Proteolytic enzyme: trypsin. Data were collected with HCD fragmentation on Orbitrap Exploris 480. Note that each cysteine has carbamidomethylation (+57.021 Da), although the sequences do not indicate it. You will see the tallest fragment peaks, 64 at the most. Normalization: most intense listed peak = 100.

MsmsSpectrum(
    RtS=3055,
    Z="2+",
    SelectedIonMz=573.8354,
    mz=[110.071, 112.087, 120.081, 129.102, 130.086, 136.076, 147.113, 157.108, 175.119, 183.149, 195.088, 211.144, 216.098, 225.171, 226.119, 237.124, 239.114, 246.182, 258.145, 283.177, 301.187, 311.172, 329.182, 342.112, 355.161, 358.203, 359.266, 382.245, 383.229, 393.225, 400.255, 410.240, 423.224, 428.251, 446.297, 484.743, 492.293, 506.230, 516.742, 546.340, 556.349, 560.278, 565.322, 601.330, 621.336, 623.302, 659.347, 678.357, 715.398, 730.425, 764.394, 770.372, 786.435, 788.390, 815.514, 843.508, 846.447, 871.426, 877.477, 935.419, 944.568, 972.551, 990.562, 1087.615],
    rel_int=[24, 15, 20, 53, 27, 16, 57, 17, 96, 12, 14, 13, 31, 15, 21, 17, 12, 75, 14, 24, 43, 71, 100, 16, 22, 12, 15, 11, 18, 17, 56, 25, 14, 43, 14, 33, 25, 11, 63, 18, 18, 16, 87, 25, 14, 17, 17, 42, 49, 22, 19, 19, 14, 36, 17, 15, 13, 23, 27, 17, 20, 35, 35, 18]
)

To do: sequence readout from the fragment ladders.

With m/z 573.8354 and charge 2+, the precursor has a neutral mass of 1145.656 Da.

y ions read from the C-terminal end; the starting point is water plus a proton (19.018):
y1 175.119: +156.101 = R
y? 601.330: +426.211 = residues not identified by this step
y? 764.394: +163.064 = Y
y? 877.477: +113.083 = L/I
y? 990.562: +113.085 = L/I
Between the last y ion and the whole peptide (MH+): 156.10 = R

b series, N-terminal residue first, counted from a proton (1.007):
b? 546.340: +545.333 = residues not identified by this step
b? 730.425: +184.085 = a gap (could be P + S, in either order)
b? 843.508: +113.083 = L/I
b? 972.551: +129.043 = E
From: last b ion; to: whole peptide (MH+ - H2O); difference: 156.10 = R

The steps fix RLLY{184.085}LER, where a mass stands for residues that they leave open. L stands for leucine or isoleucine, which have the same mass.

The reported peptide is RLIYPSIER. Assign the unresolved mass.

PS accounts for the 184.085 gap (calc. 184.085).
Peptide mass: 1145.656 Da (calculated).

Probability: 99%
Fragment annotation: y1 175.119; precursor-NH3++ 565.322; y8 990.562; b8 972.551; y7 877.477; y5 601.330; b6 730.425; y6 764.394; b4 546.340; a7 815.514; y1-H2O 157.108; imm Y 136.076; b7 843.508; imm R-NH3 112.087
Apparently also in the isolation window: IPM[+15.9949]EVNVGDR, charge 2, m/z 573.28; its peaks: b2 211.144; y5 560.278; y6 659.347; y7 788.390; y8 935.419